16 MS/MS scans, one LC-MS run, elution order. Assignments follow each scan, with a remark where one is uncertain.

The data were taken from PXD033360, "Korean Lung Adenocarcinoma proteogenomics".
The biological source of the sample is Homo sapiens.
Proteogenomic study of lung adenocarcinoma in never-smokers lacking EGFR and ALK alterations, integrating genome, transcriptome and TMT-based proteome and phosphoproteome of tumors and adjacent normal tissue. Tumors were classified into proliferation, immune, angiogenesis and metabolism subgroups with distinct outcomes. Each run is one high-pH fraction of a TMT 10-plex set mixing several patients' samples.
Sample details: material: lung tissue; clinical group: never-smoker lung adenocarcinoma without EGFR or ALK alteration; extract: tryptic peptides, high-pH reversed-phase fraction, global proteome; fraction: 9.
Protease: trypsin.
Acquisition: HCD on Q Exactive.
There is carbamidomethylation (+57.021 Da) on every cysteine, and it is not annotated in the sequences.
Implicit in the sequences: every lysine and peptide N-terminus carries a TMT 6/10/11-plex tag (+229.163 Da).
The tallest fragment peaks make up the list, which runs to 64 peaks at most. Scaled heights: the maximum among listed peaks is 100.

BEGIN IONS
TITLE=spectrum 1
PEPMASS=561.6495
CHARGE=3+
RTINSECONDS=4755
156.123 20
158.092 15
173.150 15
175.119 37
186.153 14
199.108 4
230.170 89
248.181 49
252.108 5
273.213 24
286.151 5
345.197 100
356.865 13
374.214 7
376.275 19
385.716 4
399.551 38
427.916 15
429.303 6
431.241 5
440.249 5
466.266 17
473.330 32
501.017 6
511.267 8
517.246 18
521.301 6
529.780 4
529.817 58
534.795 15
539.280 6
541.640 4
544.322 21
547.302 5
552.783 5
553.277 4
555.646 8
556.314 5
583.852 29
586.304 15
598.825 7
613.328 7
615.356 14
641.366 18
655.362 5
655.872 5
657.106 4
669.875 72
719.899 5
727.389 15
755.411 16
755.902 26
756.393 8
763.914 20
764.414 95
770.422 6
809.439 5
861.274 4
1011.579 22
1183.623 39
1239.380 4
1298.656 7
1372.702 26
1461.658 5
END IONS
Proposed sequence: N[+0.9840]GDKGHAGLAGAR [very high]
Peak annotations: b1+ (345.197) | intact tag (230.170) | y12++ (669.875) | y1+ (175.119) | y10++ (583.852) | y6+ (544.322) | b3+ (517.246) | y11++ (641.366) | b5++ (466.266) | y1-NH3+ (158.092) | b6++ (534.795) | y7+ (615.356) | parent-H2O+++ (555.646) | y4+ (374.214) | b8++ (598.825) | b9++ (655.362) | y9+ (809.439) | y3-NH3+ (286.151)

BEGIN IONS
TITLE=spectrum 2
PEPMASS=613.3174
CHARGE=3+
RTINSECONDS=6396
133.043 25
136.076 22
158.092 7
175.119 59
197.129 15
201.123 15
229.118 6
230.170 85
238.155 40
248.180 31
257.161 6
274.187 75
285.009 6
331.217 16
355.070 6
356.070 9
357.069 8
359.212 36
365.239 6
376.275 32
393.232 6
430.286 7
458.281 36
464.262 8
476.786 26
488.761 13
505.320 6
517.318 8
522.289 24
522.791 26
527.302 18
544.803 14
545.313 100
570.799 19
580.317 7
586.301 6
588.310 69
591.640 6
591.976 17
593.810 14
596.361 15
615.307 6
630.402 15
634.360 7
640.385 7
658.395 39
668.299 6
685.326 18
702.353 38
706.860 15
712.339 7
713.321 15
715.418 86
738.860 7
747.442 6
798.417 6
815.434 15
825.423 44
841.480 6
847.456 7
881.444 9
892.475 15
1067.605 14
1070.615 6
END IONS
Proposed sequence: EVSLGCM[+15.9949]LNGQEVR isolated at M+1 [high]
Peak annotations: b3+ (545.313) | b5+ (715.418) | intact tag (230.170) | y2+ (274.187) | y5+ (588.310) | y1+ (175.119) | b4+ (658.395) | y6+ (702.353) | b1+ (359.212) | b2+ (458.281) | immonium C(cam) (133.043) | y6-NH3+ (685.326) | b3-H2O+ (527.302) | parent-CH4SO+++ isotope (591.976) | a1+ (331.217) | y7+ (815.434) | int(SL) (201.123) | a4+ (630.402) | a3+ (517.318) | a2+ (430.286) | b4-H2O+ (640.385) | y1-NH3+ (158.092) | parent-CH4SO+++ (591.640) | y2-NH3+ (257.161) | y7-NH3+ (798.417) | int(EV) (229.118)

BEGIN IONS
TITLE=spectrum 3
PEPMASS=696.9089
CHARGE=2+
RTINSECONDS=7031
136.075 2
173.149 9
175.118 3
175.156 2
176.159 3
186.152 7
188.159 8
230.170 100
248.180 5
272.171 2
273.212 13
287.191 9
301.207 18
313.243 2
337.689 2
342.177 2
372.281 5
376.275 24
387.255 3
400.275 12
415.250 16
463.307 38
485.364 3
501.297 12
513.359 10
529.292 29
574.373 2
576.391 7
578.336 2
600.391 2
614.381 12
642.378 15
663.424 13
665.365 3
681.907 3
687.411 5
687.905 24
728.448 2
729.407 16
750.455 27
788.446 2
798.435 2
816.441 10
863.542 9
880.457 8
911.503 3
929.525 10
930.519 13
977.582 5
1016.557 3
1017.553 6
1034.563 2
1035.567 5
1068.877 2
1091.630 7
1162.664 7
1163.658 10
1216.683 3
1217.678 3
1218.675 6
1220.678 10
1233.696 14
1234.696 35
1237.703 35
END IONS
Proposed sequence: GLLSQSDSK [very high]
Peak annotations: intact tag (230.170) | y2+ (463.307) | y1+ (376.275) | parent-H2O++ (687.905) | b2+ (400.275) | b3+ (513.359) | b1+ (287.191) | y6+ (880.457) | a2+ (372.281) | y4+ (665.365) | a3+ (485.364) | b4+ (600.391) | y3+ (578.336) | b5+ (728.448)

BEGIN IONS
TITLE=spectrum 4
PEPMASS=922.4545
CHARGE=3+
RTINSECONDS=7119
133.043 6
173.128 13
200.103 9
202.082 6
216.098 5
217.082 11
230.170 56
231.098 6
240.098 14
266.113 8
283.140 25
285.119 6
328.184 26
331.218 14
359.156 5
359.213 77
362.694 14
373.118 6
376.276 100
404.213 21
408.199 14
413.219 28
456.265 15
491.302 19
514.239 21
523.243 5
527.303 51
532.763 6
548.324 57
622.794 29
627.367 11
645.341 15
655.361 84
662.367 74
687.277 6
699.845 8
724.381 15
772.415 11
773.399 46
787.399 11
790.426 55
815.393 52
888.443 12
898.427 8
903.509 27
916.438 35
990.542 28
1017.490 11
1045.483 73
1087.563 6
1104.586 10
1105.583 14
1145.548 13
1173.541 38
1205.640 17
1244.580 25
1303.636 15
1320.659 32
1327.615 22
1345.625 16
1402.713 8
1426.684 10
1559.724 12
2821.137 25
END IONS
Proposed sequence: EPAQCTEQATVDTNSLQNGDK isolated at M+1 [very high]
Peak annotations: y1+ (376.276) | b4+ (655.361) | b1+ (359.213) | y4+ (662.367) | b7+ (1045.483) | y3+ (548.324) | intact tag (230.170) | y5+ (790.426) | b5+ (815.393) | b3+ (527.303) | y5-NH3+ (773.399) | b8+ (1173.541) | b6+ (916.438) | y10+ (1320.659) | y7+ (990.542) | y6+ (903.509) | b9+ (1244.580) | b10-H2O+ (1327.615) | y2+ (491.302) | y9+ (1205.640) | b10+ (1345.625) | y10-NH3+ (1303.636) | b2+ (456.265) | y4-NH3+ (645.341) | y8+ isotope (1105.583) | a1+ (331.218) | a8+ (1145.548) | b12+ (1559.724) | a6+ (888.443) | y5-H2O+ (772.415) | y13-H2O++ (787.399) | int(DT) (217.082) | a4+ (627.367) | a7+ (1017.490) | y8+ (1104.586) | b11-H2O+ (1426.684) | int(AQ) (200.103) | b6-H2O+ (898.427) | y11-NH3+ (1402.713) | y8-NH3+ (1087.563) | int(TE) (231.098) | immonium C(cam) (133.043) | int(NS) (202.082) | int(PAQCTE) (687.277) | int(TN) (216.098) | int(TEQ) (359.156)

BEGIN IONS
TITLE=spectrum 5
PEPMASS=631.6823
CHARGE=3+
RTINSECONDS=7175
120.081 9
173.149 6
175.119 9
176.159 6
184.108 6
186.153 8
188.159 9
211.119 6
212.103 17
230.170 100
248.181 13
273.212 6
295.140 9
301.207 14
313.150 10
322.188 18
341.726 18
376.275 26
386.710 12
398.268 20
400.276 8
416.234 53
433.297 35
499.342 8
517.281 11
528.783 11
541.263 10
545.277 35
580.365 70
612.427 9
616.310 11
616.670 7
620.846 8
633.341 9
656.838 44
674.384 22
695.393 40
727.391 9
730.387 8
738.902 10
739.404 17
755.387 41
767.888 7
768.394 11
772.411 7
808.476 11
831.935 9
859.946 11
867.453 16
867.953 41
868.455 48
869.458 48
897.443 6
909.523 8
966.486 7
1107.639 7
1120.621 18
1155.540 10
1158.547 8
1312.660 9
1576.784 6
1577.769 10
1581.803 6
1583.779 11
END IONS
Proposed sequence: ADEARPNTIDFGK isolated at M+1 [very high]
Peak annotations: intact tag (230.170) | y3+ (580.365) | b2+ (416.234) | b10++ (656.838) | b5-NH3+ (755.387) | y4+ (695.393) | b3+ (545.277) | y2+ (433.297) | y1+ (376.275) | y10++ (674.384) | y8+ (1120.621) | y11++ isotope (739.404) | int(PN) (212.103) | b1+ (301.207) | b5++ (386.710) | b4+ (616.310) | y5+ (808.476) | a3+ (517.281) | y11++ (738.902) | int(PNTID) (541.263) | int(PNT) (313.150) | int(PNT-H2O) (295.140) | immonium F (120.081) | b10+ (1312.660) | y6+ (909.523) | b7-NH3+ (966.486) | b5+ (772.411) | a1+ (273.212) | int(PN-CO) (184.108)

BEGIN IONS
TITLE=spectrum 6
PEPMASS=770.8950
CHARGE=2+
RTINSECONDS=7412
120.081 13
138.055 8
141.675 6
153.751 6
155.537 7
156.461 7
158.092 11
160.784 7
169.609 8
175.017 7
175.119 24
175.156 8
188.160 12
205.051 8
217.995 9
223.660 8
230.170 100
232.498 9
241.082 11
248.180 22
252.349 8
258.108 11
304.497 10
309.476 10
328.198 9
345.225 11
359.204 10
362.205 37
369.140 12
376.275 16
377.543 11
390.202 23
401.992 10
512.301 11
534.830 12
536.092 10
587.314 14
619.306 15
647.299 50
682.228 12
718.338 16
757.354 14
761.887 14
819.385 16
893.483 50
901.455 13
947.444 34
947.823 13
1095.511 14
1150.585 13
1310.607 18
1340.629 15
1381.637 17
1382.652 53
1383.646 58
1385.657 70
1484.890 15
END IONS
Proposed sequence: CQEATAGFTIGR isolated at M+1 [very high]
Peak annotations: intact tag (230.170) | y9+ (893.483) | b3+ (647.299) | a1+ (362.205) | b7+ (947.444) | y1+ (175.119) | b1+ (390.202) | b4+ (718.338) | b5+ (819.385) | a3+ (619.306) | y11+ (1150.585) | immonium F (120.081) | y1-NH3+ (158.092) | y3+ (345.225) | y3-NH3+ (328.198)

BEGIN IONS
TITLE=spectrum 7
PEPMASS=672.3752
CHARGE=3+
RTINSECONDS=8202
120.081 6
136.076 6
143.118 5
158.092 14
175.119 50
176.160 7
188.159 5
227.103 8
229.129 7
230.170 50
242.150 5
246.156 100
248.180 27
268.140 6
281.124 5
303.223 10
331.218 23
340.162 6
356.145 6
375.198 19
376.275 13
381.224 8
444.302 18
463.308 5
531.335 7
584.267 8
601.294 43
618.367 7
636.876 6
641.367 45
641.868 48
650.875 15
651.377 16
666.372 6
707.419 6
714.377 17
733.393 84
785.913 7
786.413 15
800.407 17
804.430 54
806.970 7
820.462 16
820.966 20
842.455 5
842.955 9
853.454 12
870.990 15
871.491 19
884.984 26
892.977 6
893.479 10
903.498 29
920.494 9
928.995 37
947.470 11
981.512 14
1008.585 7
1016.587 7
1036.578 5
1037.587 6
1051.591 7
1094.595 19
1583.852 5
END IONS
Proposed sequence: TISSDAVLQRLPEEAR isolated at M+1 [very high]
Peak annotations: y2+ (246.156) | b5+ (733.393) | b6+ (804.430) | y1+ (175.119) | intact tag (230.170) | b10-H2O++ (641.868) | y11++ (641.367) | y5+ (601.294) | b7+ (903.498) | b14++ (884.984) | b1+ (331.218) | b13++ isotope (820.966) | y3+ (375.198) | y9-NH3+ (1094.595) | b2+ (444.302) | y6+ (714.377) | b13++ (820.462) | b10++ isotope (651.377) | b6-H2O+ (786.413) | b10++ (650.875) | y8-NH3+ (981.512) | y1-NH3+ (158.092) | y7-NH3+ (853.454) | a1+ (303.223) | y15++ isotope (842.955) | int(PE) (227.103) | y5-NH3+ (584.267) | y2-NH3+ (229.129) | b8+ (1016.587) | b4+ (618.367) | b3+ (531.335) | y14++ (785.913) | parent-NH3+++ (666.372) | b11++ (707.419) | int(PEE) (356.145) | y15++ (842.455) | int(LQ) (242.150)

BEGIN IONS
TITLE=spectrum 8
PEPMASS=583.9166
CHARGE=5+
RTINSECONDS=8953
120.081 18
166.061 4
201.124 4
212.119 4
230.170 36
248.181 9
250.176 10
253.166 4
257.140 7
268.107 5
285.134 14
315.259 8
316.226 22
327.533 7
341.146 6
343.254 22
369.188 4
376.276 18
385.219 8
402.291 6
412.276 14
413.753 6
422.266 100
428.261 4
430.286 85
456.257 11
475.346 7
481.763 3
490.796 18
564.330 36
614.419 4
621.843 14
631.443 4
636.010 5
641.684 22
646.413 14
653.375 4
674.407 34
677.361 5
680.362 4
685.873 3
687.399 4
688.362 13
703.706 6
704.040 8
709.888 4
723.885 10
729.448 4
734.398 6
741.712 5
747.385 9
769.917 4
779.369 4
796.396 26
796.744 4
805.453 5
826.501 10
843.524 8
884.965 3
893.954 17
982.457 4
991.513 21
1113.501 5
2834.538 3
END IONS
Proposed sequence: LSPFMADIRDAPQDFHPDRVK isolated at M+2 [very high]
Peak annotations: y5++ (422.266) | b2+ (430.286) | y7++ (564.330) | intact tag (230.170) | b4+ (674.407) | y14+++ (641.684) | b1+ (343.254) | y3++ (316.226) | b7+ (991.513) | immonium F (120.081) | y6++ (490.796) | y1+ (376.276) | b14++ (893.954) | y8++ (621.843) | a4+ (646.413) | int(FH) (285.134) | b2-H2O+ (412.276) | b10++ (688.362) | int(ADIR) (456.257) | b11++ (723.885) | y5-NH3+ (826.501) | y17+++ (747.385) | a1+ (315.259) | y5+ (843.524) | y16+++ isotope (704.040) | int(DIR) (385.219) | y2+ (475.346) | y6+++ (327.533) | int(FH-CO) (257.140) | y10++ (734.398) | a2+ (402.291) | int(PQD) (341.146) | y5-NH3++ (413.753) | y16+++ (703.706) | b5+ (805.453) | y9-NH3++ (677.361) | y4-NH3+ (729.448) | y11++ (769.917) | y3+ (631.443) | int(PDR) (369.188) | y3-NH3+ (614.419) | y9++ (685.873)

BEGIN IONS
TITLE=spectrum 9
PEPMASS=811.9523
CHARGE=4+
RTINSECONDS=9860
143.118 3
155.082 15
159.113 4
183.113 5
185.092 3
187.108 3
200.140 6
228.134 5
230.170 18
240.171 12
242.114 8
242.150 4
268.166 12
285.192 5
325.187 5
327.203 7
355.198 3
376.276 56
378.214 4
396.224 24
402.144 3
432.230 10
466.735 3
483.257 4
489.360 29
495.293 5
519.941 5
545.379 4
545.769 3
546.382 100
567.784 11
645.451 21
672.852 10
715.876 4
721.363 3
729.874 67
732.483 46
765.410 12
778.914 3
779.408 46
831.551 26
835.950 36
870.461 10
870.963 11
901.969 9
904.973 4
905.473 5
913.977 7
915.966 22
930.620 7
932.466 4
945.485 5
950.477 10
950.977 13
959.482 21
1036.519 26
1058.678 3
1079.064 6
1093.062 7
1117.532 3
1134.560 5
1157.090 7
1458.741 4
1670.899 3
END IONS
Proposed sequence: SDTQRDTTPLNVLCSPGIQVVSVGIK isolated at M+2 [very high]
Peak annotations: y3+ (546.382) | b11++ (729.874) | y1+ (376.276) | b12++ (779.408) | y5+ (732.483) | b13++ (835.950) | y2+ (489.360) | b17++ (1036.519) | y6+ (831.551) | int(PGIQ) (396.224) | b14++ (915.966) | y4+ (645.451) | b15++ (959.482) | intact tag (230.170) | int(PG) (155.082) | b15-NH3++ (950.977) | int(PGI) (268.166) | b8++ (567.784) | b10++ (672.852) | b2+ (432.230) | b15-H2O++ (950.477) | int(SPG) (242.114) | y7+ (930.620) | b18++ (1093.062) | int(LNV) (327.203) | b19++ (1157.090) | int(LN-CO) (200.140) | int(LN) (228.134) | b8+ (1134.560) | int(PLN) (325.187) | int(PGIQV) (495.293) | int(IQ) (242.150) | int(VS-CO) (159.113) | b6+ (932.466) | b11+ (1458.741) | y8+ (1058.678) | b6++ (466.735) | int(VS) (187.108) | b8-NH3+ (1117.532) | b11-NH3++ (721.363) | int(CSPG) (402.144) | int(SPGI) (355.198) | int(SP) (185.092) | b13+ (1670.899)

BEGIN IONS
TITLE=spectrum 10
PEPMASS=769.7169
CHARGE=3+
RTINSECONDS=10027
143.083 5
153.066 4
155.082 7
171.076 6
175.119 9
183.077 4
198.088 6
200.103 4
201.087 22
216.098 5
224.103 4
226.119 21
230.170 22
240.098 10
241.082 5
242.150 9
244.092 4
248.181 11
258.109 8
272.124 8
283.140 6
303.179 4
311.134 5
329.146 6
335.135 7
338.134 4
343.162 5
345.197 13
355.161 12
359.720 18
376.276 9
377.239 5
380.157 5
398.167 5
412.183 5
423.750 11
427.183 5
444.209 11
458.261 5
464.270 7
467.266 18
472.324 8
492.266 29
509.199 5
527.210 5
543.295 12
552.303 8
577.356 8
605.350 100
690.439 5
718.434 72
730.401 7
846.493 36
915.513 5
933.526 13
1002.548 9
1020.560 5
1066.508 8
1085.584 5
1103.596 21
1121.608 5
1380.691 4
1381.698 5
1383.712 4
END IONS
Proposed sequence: DFLLQSSTVAAEAQDGPQEA isolated at M+1 [high]
Peak annotations: b3+ (605.350) | b4+ (718.434) | b5+ (846.493) | b2+ (492.266) | y2-H2O+ (201.087) | intact tag (230.170) | int(PQ) (226.119) | b8-H2O+ (1103.596) | b6+ (933.526) | b1+ (345.197) | int(PQE) (355.161) | y4+ (444.209) | int(QE-H2O) (240.098) | int(LQ) (242.150) | b7-H2O+ (1002.548) | a3+ (577.356) | int(QE) (258.109) | int(AAE) (272.124) | a2+ (464.270) | int(GP) (155.082) | int(GPQ) (283.140) | y3-H2O+ (329.146) | int(QS-H2O) (198.088) | int(GPQE) (412.183) | int(QDGP) (398.167) | b6-H2O+ (915.513) | b8+ (1121.608) | int(QS) (216.098) | int(AA) (143.083) | a4+ (690.439) | y4-NH3+ (427.183) | b7+ (1020.560) | int(AAEA) (343.162) | int(AQ) (200.103) | int(QD) (244.092)

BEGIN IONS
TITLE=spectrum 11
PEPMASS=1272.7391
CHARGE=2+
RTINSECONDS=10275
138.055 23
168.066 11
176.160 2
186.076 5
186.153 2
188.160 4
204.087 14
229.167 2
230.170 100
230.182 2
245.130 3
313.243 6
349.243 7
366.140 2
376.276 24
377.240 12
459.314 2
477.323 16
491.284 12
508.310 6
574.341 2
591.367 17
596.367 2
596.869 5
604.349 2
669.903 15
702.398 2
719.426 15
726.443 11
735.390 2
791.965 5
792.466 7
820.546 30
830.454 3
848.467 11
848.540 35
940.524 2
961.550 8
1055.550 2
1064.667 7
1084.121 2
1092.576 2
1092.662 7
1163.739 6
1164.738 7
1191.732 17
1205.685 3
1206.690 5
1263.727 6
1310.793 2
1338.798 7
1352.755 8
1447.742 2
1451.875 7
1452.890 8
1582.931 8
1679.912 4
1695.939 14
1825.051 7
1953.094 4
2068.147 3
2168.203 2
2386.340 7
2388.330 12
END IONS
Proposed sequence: FNKPFVFLMIEQNTK isolated at M+1 [very high]
Peak annotations: intact tag (230.170) | b3+ (848.540) | a3+ (820.546) | y1+ (376.276) | y3+ (591.367) | b6+ (1191.732) | y2+ (477.323) | y4+ (719.426) | b7++ (669.903) | y12+ (1695.939) | b1+ (377.240) | b2+ (491.284) | b8++ (726.443) | y5+ (848.467) | y6+ (961.550) | y9+ (1352.755) | b8+ isotope (1452.890) | b9+ (1582.931) | a5+ (1064.667) | b7+ (1338.798) | b5+ (1092.662) | b8+ (1451.875) | b11+ (1825.051) | a6+ isotope (1164.738) | a1+ (349.243) | b9++ isotope (792.466) | parent-NH3++ (1263.727) | a6+ (1163.739) | b9++ (791.965) | y8+ isotope (1206.690) | b12+ (1953.094) | y8+ (1205.685) | y5-H2O+ (830.454) | int(PF) (245.130) | int(PFVFLM) (735.390) | b14+ (2168.203) | y4-NH3+ (702.398) | y14++ (1084.121) | y3-NH3+ (574.341) | int(PFVFL) (604.349) | y2-H2O+ (459.314)

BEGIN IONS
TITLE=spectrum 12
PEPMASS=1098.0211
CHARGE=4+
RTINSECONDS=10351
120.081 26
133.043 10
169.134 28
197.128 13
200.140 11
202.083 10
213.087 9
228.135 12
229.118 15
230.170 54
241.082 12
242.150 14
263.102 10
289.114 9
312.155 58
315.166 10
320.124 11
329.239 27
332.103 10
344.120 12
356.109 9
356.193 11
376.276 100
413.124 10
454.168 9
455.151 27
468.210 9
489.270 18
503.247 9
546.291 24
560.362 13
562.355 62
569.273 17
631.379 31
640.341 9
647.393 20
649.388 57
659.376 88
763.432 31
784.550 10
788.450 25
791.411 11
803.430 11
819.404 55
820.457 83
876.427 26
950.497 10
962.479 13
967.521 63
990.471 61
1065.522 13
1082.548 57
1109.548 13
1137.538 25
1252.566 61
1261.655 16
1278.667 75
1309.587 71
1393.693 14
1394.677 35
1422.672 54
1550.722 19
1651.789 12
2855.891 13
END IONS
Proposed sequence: VCGLCGNFDGIQNNDLTSSNLQVEEDPVDFGNSWK isolated at M+2 [moderate]; VCGLCGNFDGIQNNDLTSSN[+0.9840]LQVEEDPVDFGNSWK isolated at M+1 [very low]; VCGLCGNFDGIQNN[+0.9840]DLTSSNLQVEEDPVDFGNSWK isolated at M+1 [very low]; VCGLCGNFDGIQN[+0.9840]NDLTSSNLQVEEDPVDFGNSWK isolated at M+1 [very low]
A deamidated peptide is hard to tell from a heavier isotope of the unmodified one.
Peak annotations for the leading candidate: y1+ (376.276) | b4+ (659.376) | y5+ (820.457) | y9+ (1278.667) | b10+ (1309.587) | y6+ (967.521) | y2+ (562.355) | b9+ (1252.566) | b7+ (990.471) | int(DPV) (312.155) | y3+ (649.388) | y7+ (1082.548) | b5+ (819.404) | intact tag (230.170) | b11+ (1422.672) | a11+ (1394.677) | y3-H2O+ (631.379) | y4+ (763.432) | int(PV-CO) (169.134) | b1+ (329.239) | immonium F (120.081) | b6+ (876.427) | b8+ (1137.538) | b3+ (546.291) | b12+ (1550.722) | b2+ (489.270) | int(DL) (229.118) | int(IQ) (242.150) | y10+ (1393.693) | y7-NH3+ (1065.522) | a8+ (1109.548) | int(PV) (197.128) | a7+ (962.479) | int(NND) (344.120) | y12+ (1651.789) | int(NL) (228.135) | int(IQN) (356.193) | int(NL-CO) (200.140) | int(FDG) (320.124) | a5+ (791.411) | y5-NH3+ (803.430) | int(CGN) (332.103) | immonium C(cam) (133.043) | y6-NH3+ (950.497) | int(SN) (202.083) | int(SNL) (315.166) | int(FD) (263.102) | int(SSN) (289.114) | int(DP) (213.087)

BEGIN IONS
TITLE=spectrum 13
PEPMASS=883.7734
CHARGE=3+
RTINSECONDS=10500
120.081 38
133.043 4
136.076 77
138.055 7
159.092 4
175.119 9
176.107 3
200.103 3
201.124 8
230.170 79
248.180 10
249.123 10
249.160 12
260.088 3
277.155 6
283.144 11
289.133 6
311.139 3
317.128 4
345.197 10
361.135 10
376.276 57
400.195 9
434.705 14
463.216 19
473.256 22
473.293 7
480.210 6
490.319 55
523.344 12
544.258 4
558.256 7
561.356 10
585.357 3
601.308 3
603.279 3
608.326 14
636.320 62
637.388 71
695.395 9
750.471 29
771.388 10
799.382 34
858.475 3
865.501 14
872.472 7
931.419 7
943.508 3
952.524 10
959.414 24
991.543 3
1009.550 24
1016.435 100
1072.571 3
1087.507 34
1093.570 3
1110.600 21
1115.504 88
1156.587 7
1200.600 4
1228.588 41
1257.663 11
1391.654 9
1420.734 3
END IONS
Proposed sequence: DQYYCGVLYFTGSDIFNK isolated at M+1 [very high]
Peak annotations: b6+ (1016.435) | b7+ (1115.504) | intact tag (230.170) | immonium Y (136.076) | y3+ (637.388) | b3+ (636.320) | y1+ (376.276) | y2+ (490.319) | b8+ (1228.588) | immonium F (120.081) | a7+ (1087.507) | b4+ (799.382) | y4+ (750.471) | y7+ (1009.550) | b5+ (959.414) | b2+ (473.256) | y8+ (1110.600) | int(SDIF) (463.216) | y5+ (865.501) | a3+ (608.326) | int(LY-CO) (249.160) | y9+ (1257.663) | int(YF-CO) (283.144) | int(FT) (249.123) | int(TGSD) (361.135) | b1+ (345.197) | a4+ (771.388) | y6+ (952.524) | b9+ (1391.654) | a5+ (931.419) | y2-NH3+ (473.293) | int(LY) (277.155) | immonium C(cam) (133.043) | a8+ (1200.600) | int(CGV) (317.128) | y7-H2O+ (991.543) | y8-NH3+ (1093.570) | y10+ (1420.734) | int(GSD) (260.088) | int(YF) (311.139)

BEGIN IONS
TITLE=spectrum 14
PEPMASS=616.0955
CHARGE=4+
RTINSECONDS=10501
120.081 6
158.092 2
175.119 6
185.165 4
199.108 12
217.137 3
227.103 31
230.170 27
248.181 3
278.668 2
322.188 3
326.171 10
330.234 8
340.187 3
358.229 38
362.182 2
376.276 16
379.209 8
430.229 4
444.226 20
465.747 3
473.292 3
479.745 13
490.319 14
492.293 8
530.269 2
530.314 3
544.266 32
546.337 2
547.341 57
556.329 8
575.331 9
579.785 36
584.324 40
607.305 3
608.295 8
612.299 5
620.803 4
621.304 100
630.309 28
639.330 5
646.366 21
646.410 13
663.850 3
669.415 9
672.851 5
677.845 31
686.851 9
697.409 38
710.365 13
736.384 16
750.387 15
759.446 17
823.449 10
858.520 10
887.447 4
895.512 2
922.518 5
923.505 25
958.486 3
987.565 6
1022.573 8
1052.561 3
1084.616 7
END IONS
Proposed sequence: ELYDHAEATIVVMLVGNK isolated at M+1 [very high]
Peak annotations: b9-H2O++ (621.304) | y3+ (547.341) | b8++ (579.785) | b7++ (544.266) | b10-H2O++ (677.845) | b9++ (630.309) | intact tag (230.170) | b5++ (444.226) | y1+ (376.276) | b11++ (736.384) | b4+ (750.387) | y2+ (490.319) | y4+ (646.410) | b6++ (479.745) | b10++ (686.851) | b5+ (887.447) | b6+ (958.486) | y3-NH3+ (530.314) | y2-NH3+ (473.292)

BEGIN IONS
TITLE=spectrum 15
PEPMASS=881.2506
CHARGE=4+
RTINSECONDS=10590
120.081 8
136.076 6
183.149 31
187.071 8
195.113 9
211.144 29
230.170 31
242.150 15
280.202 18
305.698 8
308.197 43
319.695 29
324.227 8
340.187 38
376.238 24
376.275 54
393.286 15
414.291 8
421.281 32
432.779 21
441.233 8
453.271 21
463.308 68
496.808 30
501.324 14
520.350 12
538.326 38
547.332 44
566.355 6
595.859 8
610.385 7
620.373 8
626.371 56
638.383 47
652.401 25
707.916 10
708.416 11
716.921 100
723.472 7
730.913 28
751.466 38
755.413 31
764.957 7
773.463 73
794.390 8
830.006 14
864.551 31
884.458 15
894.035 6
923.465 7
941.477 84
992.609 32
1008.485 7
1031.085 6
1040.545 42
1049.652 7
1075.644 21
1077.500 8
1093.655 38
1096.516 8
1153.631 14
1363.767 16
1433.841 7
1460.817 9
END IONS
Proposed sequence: ALSHILQTPIEIIQADSPPIIVGEEYSK isolated at M+2 [very high]
Peak annotations: b11++ (716.921) | y6+ (941.477) | b12++ (773.463) | y2+ (463.308) | y3+ (626.371) | y1+ (376.275) | b4+ (638.383) | b8++ (547.332) | int(PPI) (308.197) | y7+ (1040.545) | b5+ (751.466) | int(PIE) (340.187) | b8+ (1093.655) | b8-H2O++ (538.326) | int(PPII) (421.281) | b7+ (992.609) | b6+ (864.551) | intact tag (230.170) | int(PI-CO) (183.149) | y4+ (755.413) | b7++ (496.808) | b4++ (319.695) | int(PI) (211.144) | y11++ (730.913) | b10++ (652.401) | b5++ (376.238) | int(PIEI) (453.271) | b8-H2O+ (1075.644) | b6++ (432.779) | y10+ (1363.767) | int(LQ) (242.150) | y5+ (884.458) | y8+ (1153.631) | b13++ (830.006) | b3+ (501.324) | int(PPIIV) (520.350) | b11-H2O++ isotope (708.416) | b11-H2O++ (707.916) | y11+ (1460.817) | int(PP) (195.113) | b4-H2O+ (620.373) | b9++ (595.859) | int(AD) (187.071) | int(PII) (324.227) | int(TPIE) (441.233) | b2+ (414.291) | a4+ (610.385) | a5+ (723.472) | b12-NH3++ (764.957) | y6-H2O+ (923.465) | int(PIEII) (566.355) | immonium Y (136.076) | b14++ (894.035)

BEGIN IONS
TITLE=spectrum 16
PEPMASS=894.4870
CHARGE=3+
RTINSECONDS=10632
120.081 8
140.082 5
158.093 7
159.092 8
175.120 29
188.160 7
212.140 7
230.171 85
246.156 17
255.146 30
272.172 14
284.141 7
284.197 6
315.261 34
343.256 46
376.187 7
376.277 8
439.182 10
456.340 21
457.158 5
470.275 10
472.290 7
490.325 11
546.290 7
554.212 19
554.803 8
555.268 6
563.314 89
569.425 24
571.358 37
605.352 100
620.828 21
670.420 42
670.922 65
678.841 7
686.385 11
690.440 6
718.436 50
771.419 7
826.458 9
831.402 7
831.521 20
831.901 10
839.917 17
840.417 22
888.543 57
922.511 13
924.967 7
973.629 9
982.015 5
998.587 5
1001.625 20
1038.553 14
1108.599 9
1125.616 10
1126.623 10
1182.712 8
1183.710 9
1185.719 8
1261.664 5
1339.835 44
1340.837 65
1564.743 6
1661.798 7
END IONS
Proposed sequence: IFDLIGLPPEDDWPRDVSLPR isolated at M+2 [very high]
Peak annotations: b3+ (605.352) | y9++ (563.314) | intact tag (230.171) | b6+ (888.543) | b4+ (718.436) | b1+ (343.256) | y5+ (571.358) | a1+ (315.261) | y2-NH3+ (255.146) | y1+ (175.120) | y14++ isotope (840.417) | y10++ (620.828) | b7+ (1001.625) | b5+ (831.521) | int(PPEDD) (554.212) | y14++ (839.917) | y2+ (272.172) | y8-NH3+ (922.511) | y6+ (686.385) | b2+ (490.325) | y9+ isotope (1126.623) | int(PPED) (439.182) | y9+ (1125.616) | y8++ (470.275) | y14-NH3++ isotope (831.901) | y9-NH3+ (1108.599) | a7+ (973.629) | y9-NH3++ (554.803) | immonium F (120.081) | immonium W (159.092) | y14-NH3++ (831.402) | y14-NH3+ (1661.798) | int(WP) (284.141) | y16++ (924.967) | y4+ (472.290) | y1-NH3+ (158.093) | int(FDL) (376.187) | a4+ (690.440) | int(LIG) (284.197) | y13-NH3+ (1564.743) | int(DWPR) (555.268) | int(PEDD) (457.158)